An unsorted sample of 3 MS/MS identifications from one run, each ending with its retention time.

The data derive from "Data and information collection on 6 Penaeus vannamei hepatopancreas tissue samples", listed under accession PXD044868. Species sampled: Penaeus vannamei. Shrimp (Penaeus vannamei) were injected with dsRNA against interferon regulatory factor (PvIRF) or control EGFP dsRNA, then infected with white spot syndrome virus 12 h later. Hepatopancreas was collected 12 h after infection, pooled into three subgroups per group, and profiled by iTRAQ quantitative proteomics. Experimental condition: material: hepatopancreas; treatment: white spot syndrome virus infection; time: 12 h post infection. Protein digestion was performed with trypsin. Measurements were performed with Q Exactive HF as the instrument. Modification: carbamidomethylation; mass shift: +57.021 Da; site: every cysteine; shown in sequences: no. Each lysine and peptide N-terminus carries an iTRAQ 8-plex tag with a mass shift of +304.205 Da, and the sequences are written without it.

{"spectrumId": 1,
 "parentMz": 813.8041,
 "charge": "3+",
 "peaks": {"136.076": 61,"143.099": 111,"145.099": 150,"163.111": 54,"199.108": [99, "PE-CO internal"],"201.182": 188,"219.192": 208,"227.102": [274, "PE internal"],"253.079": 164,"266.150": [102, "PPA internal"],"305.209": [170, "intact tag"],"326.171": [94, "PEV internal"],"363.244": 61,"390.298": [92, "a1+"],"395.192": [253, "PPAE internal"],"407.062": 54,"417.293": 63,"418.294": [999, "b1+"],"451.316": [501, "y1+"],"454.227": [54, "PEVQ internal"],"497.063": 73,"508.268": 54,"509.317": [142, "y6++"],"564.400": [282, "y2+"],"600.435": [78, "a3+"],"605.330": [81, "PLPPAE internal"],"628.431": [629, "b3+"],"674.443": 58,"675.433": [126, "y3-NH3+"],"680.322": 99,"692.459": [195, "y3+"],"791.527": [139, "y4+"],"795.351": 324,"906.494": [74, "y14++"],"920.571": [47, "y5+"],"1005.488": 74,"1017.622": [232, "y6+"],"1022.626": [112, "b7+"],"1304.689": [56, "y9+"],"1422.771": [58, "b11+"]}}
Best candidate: IPLPPAELGDDPEVQLK
Confidence: confident
Eluted at 49.6 min

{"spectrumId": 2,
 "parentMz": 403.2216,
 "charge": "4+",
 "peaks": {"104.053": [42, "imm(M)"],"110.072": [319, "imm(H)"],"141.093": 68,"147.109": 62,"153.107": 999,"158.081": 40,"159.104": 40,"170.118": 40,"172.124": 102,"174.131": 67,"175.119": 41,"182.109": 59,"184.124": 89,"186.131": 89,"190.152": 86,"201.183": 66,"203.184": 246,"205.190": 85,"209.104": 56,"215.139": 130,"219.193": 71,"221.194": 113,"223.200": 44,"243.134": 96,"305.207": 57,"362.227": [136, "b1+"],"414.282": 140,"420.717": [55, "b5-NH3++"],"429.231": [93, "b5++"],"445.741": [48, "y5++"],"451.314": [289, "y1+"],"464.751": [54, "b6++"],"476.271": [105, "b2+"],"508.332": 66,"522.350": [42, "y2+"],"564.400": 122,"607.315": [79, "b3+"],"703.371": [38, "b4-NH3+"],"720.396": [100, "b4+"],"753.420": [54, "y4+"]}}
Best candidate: GNMIHACAK
Confidence: confident
Eluted at 23.0 min

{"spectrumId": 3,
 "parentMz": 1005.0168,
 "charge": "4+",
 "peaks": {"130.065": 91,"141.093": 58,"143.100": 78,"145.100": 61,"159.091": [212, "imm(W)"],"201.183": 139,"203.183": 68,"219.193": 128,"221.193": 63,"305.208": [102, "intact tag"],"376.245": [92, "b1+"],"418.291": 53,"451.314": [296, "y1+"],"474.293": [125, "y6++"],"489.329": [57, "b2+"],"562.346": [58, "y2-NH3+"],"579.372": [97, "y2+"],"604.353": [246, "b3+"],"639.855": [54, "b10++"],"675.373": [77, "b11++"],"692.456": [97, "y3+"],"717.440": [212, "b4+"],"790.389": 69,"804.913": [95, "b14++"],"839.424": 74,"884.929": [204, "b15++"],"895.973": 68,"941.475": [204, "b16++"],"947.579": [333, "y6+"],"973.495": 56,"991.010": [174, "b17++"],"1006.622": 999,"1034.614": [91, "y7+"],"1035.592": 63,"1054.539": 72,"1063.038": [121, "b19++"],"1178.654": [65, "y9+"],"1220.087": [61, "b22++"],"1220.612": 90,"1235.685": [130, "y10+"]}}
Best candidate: AIDIPAQGHAASGDCIVSGWGALTEGGSSPSALQK
Confidence: confident
Eluted at 48.3 min